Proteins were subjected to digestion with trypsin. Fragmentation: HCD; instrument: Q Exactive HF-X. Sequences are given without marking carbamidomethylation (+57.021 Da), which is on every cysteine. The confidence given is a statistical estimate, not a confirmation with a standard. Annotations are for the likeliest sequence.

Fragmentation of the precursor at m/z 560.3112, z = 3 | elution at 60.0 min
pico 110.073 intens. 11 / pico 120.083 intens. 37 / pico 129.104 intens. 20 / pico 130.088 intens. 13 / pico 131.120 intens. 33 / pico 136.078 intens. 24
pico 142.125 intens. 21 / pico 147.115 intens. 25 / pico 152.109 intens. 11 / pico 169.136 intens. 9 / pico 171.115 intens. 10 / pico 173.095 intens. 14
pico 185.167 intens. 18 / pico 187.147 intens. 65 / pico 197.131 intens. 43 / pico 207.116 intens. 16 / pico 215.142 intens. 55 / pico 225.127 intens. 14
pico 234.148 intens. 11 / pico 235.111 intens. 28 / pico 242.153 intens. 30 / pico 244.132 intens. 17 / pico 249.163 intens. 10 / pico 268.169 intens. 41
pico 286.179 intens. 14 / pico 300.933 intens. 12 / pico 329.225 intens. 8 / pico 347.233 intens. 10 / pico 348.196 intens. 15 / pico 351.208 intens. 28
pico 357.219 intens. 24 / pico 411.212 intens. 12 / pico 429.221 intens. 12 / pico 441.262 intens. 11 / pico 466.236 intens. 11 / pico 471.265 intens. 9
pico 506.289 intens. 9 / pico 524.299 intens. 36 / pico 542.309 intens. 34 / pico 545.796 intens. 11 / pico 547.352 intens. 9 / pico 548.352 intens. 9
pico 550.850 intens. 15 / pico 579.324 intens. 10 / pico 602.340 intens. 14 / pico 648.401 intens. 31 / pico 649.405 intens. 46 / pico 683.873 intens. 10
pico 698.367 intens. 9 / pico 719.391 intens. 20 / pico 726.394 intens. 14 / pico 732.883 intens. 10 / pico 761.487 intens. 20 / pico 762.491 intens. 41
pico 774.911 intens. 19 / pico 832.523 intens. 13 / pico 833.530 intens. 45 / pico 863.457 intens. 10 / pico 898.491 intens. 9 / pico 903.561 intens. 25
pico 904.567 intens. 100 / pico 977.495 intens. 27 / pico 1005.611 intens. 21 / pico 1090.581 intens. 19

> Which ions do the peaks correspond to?
147.115 y1 +K, 351.208 y3 +GF, 466.236 y4 +D, 579.324 y5 +L, 726.394 y6 +F, 863.457 y7 +H, 977.495 y8 +N, 1090.581 y9 +I, 545.796 y9(2+), 602.340 y10(2+) +I, 683.873 y11(2+) +Y, 719.391 y12(2+) +A, 242.153 b2 +IQ, 129.104 y1-H2O, 130.088 y1-NH3, 774.911 y13-NH3(2+), 225.127 b2-NH3, 348.196 AYI internal, 110.073 imm H, 120.083 imm F, 136.078 imm Y

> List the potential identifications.
IQAYIINHFLDGFK
Est. probability: 99%

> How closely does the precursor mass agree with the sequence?
Calculation gives m/z 560.3032, hence an error of +14.2 ppm.

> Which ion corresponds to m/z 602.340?
m/z 602.340 is assigned as y10(2+), that is, the last 10 residues (IINHFLDGFK), charge 2+.

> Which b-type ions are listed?
b2.